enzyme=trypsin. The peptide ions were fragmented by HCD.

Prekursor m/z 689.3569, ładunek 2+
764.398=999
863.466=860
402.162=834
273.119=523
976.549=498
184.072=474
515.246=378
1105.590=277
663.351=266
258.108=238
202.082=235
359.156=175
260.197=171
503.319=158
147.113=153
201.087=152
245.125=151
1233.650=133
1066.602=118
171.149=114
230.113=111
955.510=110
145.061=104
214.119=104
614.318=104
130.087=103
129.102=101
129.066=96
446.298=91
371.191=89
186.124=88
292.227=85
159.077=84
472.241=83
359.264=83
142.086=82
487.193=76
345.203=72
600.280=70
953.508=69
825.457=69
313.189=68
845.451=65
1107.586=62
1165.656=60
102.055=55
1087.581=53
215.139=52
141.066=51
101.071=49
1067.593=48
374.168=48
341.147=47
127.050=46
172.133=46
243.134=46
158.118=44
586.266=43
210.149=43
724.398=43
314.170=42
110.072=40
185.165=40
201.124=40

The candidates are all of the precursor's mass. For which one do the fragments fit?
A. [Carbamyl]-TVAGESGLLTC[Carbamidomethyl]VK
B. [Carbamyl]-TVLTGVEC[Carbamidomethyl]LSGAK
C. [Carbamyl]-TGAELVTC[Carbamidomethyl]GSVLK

Best fit: C

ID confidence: secure
Fragment annotation: internal GA-CO = 101.071 | immonium E = 102.055 | internal GA = 129.066 | y1-H2O = 129.102 | y1-NH3 = 130.087 | b1 = 145.061 | y1 = 147.113 | b2-H2O = 184.072 | internal AE = 201.087 | internal VT = 201.124 | b2 = 202.082 | internal EL-CO = 215.139 | internal EL = 243.134 | a3 = 245.125 | internal GAE = 258.108 | y2 = 260.197 | b3 = 273.119 | internal AEL = 314.170 | y3 = 359.264 | internal GAEL = 371.191 | a4 = 374.168 | b4 = 402.162 | y4 = 446.298 | y5 = 503.319 | b5 = 515.246 | b6 = 614.318 | y6 = 663.351 | y7 = 764.398 | y8-H2O = 845.451 | y8 = 863.466 | y9 = 976.549 | y10-H2O = 1087.581 | y10 = 1105.590 | y12 = 1233.650